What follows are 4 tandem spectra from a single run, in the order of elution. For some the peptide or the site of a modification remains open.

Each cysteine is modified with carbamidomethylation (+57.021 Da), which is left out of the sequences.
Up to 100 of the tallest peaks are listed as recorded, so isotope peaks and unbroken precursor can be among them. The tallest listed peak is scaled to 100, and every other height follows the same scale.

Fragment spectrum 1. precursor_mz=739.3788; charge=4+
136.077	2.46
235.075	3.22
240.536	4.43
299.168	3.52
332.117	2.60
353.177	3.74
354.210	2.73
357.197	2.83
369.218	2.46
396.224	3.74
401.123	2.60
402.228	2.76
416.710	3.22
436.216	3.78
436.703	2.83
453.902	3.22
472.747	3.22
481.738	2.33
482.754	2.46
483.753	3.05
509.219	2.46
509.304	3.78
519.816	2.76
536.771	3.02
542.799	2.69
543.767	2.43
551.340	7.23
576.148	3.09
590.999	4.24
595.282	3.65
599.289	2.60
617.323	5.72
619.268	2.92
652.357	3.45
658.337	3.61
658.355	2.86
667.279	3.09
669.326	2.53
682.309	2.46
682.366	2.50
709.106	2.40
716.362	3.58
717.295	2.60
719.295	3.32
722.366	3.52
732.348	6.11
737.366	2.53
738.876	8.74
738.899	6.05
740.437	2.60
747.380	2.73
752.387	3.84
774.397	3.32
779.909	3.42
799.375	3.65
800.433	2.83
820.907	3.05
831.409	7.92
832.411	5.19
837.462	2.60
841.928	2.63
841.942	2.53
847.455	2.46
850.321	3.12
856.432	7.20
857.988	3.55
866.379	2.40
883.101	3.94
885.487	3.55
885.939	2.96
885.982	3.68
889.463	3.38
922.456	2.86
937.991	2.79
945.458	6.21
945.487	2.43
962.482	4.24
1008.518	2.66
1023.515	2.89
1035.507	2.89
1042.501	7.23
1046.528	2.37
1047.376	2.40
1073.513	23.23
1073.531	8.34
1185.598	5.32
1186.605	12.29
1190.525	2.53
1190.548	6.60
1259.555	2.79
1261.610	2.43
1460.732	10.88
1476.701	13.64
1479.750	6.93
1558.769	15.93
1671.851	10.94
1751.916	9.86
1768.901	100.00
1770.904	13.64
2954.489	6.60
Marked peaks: 856.43 = y_6, 1042.50 = y_8, 595.28 = y_9++, 1558.77 = y_14, 1671.85 = y_15, 1768.90 = y_16, 619.27 = b_6, 732.35 = b_7, 831.41 = b_8, 945.46 = b_10, 1073.51 = b_11, 1186.61 = b_12, 2954.49 = precursor, 396.22 = internal GQIP, 136.08 = imm(Y), 832.41 = b_8 isotope
Putative IDs: {"FYGGHGIVGGQIPLGAGIAFADQYFDRK": "90%"}

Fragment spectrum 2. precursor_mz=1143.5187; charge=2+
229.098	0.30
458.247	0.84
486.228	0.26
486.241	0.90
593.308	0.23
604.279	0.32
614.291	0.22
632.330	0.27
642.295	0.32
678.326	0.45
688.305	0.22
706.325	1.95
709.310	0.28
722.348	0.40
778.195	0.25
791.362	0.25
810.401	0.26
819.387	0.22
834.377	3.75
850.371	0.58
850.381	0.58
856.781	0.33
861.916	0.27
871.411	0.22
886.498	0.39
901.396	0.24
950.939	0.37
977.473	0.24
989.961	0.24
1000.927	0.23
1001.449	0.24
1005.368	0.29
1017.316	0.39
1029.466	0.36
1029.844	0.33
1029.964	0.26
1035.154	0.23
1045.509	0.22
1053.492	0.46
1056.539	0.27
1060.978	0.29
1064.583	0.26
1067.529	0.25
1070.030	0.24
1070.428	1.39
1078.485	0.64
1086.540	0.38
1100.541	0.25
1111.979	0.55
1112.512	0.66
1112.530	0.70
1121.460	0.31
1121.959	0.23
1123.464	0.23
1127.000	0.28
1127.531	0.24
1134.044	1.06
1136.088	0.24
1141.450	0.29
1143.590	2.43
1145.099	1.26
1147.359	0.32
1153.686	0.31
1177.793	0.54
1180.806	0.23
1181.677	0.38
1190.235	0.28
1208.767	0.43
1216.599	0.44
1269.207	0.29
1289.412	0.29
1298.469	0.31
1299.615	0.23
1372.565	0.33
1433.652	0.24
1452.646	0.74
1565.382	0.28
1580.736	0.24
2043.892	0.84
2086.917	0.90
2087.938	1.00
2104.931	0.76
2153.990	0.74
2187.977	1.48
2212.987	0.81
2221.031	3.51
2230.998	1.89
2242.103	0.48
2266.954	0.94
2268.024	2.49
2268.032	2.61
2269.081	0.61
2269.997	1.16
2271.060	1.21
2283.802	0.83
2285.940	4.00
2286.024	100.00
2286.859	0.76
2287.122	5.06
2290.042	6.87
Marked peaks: 1070.43 = y_9, 1141.45 = y_10, 1452.65 = y_13, 1029.47 = y_19++, 229.10 = b_2, 486.24 = b_5, 706.33 = b_7, 834.38 = b_8, 1216.60 = b_12, 1123.46 = y_10-H2O, 688.31 = b_7-H2O, 458.25 = a_5, 678.33 = a_7, 2286.02 = precursor, 1029.96 = y_19++ isotope
Putative IDs: {"MPSAVGYQPTLASEM[Oxidation]GAM[Oxidation]QER": "60%", "anything else": "40%"}

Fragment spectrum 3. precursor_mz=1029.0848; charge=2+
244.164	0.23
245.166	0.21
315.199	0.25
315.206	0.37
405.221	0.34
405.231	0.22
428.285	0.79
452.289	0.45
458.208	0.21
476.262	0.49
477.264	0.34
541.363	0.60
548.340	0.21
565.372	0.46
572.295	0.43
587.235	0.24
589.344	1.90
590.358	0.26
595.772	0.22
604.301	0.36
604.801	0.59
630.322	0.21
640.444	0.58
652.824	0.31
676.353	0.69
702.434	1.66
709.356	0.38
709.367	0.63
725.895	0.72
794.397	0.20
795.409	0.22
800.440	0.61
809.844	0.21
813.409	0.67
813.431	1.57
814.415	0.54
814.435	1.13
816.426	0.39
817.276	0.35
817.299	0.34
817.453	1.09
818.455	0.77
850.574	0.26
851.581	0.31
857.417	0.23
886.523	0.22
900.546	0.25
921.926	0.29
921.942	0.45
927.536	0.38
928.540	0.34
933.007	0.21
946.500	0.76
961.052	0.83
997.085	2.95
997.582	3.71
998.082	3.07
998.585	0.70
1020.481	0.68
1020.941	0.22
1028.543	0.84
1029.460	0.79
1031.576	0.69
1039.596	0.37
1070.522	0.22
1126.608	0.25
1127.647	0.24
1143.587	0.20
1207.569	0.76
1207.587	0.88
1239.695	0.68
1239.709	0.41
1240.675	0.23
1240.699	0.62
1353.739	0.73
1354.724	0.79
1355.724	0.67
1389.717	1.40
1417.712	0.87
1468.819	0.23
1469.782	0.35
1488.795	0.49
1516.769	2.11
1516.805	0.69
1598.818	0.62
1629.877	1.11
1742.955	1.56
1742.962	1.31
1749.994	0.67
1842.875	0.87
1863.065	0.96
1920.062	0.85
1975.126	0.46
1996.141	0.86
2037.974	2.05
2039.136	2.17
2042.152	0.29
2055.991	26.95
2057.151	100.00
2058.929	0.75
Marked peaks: 244.16 = y_2, 315.20 = y_3, 428.29 = y_4, 541.36 = y_5, 640.44 = y_6, 850.57 = y_8, 1240.68 = y_11, 1468.82 = y_13, 1863.07 = y_17, 1920.06 = y_18, 405.22 = b_4, 476.26 = b_5, 589.34 = b_6, 702.43 = b_7, 817.45 = b_8, 946.50 = b_9, 1207.57 = b_11, 604.30 = b_11++, 652.82 = b_12++, 1417.71 = b_13, 709.36 = b_13++, 1516.77 = b_14, 1629.88 = b_15, 1742.96 = b_16, 725.90 = y_13-H2O++, 595.77 = b_11-NH3++, 1749.99 = b_17-CH4SO, 1389.72 = a_13, 1488.80 = a_14, 2057.15 = precursor, 818.46 = b_8 isotope
Putative IDs: {"HGPIALIDENM[Oxidation]PIVIIAPK": "90%"}

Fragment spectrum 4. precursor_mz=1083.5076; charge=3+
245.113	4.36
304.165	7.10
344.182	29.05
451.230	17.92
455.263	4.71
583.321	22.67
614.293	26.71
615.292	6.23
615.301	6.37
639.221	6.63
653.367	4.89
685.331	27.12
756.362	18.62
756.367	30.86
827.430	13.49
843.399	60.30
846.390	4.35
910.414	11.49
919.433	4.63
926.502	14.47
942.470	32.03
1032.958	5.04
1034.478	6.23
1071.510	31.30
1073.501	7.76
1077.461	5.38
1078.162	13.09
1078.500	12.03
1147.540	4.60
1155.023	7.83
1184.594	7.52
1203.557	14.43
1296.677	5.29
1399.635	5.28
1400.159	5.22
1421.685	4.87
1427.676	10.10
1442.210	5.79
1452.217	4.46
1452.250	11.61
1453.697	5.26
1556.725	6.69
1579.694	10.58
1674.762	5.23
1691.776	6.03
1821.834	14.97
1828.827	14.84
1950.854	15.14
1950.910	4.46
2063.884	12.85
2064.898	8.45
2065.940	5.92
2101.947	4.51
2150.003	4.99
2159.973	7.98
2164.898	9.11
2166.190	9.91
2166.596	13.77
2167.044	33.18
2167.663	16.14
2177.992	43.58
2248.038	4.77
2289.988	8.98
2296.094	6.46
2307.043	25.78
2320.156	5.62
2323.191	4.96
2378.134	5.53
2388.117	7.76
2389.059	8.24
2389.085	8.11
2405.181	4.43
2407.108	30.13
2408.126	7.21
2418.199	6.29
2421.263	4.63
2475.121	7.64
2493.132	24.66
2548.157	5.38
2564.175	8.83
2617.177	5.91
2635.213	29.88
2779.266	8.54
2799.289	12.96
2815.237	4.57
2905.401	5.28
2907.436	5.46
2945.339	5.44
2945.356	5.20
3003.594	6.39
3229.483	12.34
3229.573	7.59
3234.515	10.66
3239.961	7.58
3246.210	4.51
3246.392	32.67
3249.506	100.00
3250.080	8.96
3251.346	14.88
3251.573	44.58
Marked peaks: 304.17 = y_2, 451.23 = y_3, 614.29 = y_4, 685.33 = y_5, 756.37 = y_6, 843.40 = y_7, 942.47 = y_8, 1071.51 = y_9, 1184.59 = y_10, 1427.68 = y_12, 1556.73 = y_13, 2101.95 = y_18, 919.43 = b_8, 1147.54 = b_10, 1579.69 = b_14, 1821.83 = b_16, 1950.85 = b_17, 1032.96 = b_18++, 2177.99 = b_19, 2307.04 = b_20, 1203.56 = b_21++, 2493.13 = b_22, 2564.18 = b_23, 2635.21 = b_24, 1399.64 = b_25++, 2945.34 = b_26, 1674.76 = b_15-H2O, 2159.97 = b_19-H2O, 2289.99 = b_20-NH3, 2389.09 = b_21-NH3, 2475.12 = b_22-H2O, 2617.18 = b_24-H2O, 2150.00 = a_19, 615.29 = y_4 isotope, 615.30 = y_4 isotope
Putative IDs: {"SLYSSHMLDLSEESLEENLEVSAAYFER": "99%"}

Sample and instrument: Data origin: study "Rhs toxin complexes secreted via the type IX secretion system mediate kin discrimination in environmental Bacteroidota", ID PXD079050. The sample analysed here came from Chryseobacterium nematophagum. Sample conditions: material: culture supernatant (secreted proteins); time: overnight culture; extract: TCA precipitation. The sample was digested using trypsin. Acquisition instrument: timsTOF HT.